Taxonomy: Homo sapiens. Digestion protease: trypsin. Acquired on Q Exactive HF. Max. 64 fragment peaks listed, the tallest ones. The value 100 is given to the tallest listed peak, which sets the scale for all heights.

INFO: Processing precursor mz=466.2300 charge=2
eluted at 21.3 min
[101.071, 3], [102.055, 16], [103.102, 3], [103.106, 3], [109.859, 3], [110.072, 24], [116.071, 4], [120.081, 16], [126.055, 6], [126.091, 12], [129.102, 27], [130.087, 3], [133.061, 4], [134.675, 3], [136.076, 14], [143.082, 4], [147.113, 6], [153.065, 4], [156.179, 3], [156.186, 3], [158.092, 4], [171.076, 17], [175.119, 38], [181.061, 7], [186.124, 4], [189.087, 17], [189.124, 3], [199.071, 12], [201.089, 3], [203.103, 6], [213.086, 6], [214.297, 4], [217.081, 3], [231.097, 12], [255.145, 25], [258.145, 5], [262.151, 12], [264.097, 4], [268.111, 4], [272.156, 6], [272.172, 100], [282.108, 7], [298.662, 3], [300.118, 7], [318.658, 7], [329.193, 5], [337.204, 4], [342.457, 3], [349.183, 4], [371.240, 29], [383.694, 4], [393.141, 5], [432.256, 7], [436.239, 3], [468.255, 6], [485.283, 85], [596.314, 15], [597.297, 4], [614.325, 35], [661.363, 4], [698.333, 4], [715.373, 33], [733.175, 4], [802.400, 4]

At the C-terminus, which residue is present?
Arginine (R)

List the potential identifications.
* ESTENVPR (99%)

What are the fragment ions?
272.172 is y2, 485.283 is y4, 175.119 is y1, 614.325 is y5, 715.373 is y6, 371.240 is y3, 255.145 is y2-NH3, 189.087 is a2, 102.055 is a1, 596.314 is y5-H2O, 231.097 is int. TE, 199.071 is b2-H2O, 300.118 is b3-H2O, 203.103 is int. TE-CO, 213.086 is int. TE-H2O, 468.255 is y4-NH3, 597.297 is y5-NH3, 802.400 is y7, 158.092 is y1-NH3, 349.183 is y6-H2O²⁺, 217.081 is b2, 298.662 is y5-H2O²⁺

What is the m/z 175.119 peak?
You are looking at y1 at m/z 175.119, which corresponds to the last residue (R), charge 1+.

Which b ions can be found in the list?
b2.

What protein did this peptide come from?
Pro-neuropeptide Y (NPY, P01303), residues 81 to 88.

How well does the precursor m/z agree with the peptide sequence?
m/z calculated: 466.2276. Resulting error: +5.1 ppm.